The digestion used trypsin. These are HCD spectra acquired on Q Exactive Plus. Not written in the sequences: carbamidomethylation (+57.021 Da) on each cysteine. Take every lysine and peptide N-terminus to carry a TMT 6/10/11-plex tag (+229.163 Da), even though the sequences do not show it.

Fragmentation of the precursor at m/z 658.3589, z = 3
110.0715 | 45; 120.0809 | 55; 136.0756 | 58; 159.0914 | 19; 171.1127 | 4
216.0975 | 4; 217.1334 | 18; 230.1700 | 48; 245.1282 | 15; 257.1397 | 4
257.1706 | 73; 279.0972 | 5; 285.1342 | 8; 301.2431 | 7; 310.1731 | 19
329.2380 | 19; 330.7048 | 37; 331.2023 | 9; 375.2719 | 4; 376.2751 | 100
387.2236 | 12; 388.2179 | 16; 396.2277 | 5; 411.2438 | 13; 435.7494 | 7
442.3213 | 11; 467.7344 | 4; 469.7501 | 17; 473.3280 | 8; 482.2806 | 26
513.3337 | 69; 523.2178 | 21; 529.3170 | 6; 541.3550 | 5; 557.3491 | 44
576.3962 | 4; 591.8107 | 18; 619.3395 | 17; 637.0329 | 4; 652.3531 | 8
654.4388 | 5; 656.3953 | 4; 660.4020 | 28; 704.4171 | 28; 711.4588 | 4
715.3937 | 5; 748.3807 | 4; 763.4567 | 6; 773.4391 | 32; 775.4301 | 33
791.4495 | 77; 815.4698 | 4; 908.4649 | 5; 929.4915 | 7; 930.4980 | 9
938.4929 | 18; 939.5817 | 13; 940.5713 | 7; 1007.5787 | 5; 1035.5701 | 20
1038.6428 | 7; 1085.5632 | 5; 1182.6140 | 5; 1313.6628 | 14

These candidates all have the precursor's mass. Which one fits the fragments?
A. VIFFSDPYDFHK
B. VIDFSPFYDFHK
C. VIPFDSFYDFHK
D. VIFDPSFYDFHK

The answer is VIDFSPFYDFHK, option B.

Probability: 99%
Ion assignments:
mz,ion
110.0715,H immonium
120.0809,F immonium
136.0756,Y immonium
217.1334,PF-CO internal
230.1700,cleaved tag
245.1282,PF internal
257.1397,FH-CO internal
257.1706,y2++
279.0972,YD internal
285.1342,FH internal
301.2431,a1
329.2380,b1
330.7048,y3++
376.2751,y1
388.2179,y4++
442.3213,b2
469.7501,y5++
513.3337,y2
523.2178,PFYD internal
557.3491,b3
591.8107,y7++
652.3531,precursor-H2O+++
660.4020,y3
704.4171,b4
763.4567,a5
773.4391,b5-H2O
775.4301,y4
791.4495,b5
938.4929,y5
1007.5787,a7
1035.5701,b7
1085.5632,y6
1182.6140,y7
1313.6628,b9